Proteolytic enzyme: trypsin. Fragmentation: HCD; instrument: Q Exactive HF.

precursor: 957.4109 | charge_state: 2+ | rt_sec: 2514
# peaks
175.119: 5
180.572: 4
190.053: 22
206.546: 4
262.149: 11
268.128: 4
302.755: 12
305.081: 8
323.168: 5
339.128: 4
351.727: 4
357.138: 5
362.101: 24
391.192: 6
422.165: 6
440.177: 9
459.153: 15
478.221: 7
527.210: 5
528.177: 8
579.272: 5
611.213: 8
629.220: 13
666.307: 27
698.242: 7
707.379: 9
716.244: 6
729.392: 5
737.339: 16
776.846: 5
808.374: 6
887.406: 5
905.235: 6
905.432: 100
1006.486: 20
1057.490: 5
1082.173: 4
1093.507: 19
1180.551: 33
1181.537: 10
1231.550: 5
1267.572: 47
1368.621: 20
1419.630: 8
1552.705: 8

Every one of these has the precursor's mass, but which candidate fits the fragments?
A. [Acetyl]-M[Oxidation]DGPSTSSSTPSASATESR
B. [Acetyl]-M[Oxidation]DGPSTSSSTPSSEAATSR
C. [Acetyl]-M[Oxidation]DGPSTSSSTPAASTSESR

Option C, [Acetyl]-M[Oxidation]DGPSTSSSTPAASTSESR. Matching the b and y ions to the spectrum gives 16 for A, 15 for B and 20 for C.

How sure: secure, 99%
Peak identities:
- 175.12: y1
- 190.05: b1
- 262.15: y2
- 305.08: b2
- 357.14: internal DGPS
- 362.10: b3
- 391.19: y3
- 459.15: b4
- 478.22: y4
- 528.18: b5-H2O
- 579.27: y5
- 629.22: b6-H2O
- 666.31: y6
- 716.24: b7-H2O
- 737.34: y7
- 776.85: y16 2+
- 808.37: y8
- 905.43: y9
- 1006.49: y10
- 1093.51: y11
- 1180.55: y12
- 1267.57: y13
- 1368.62: y14
- 1552.71: y16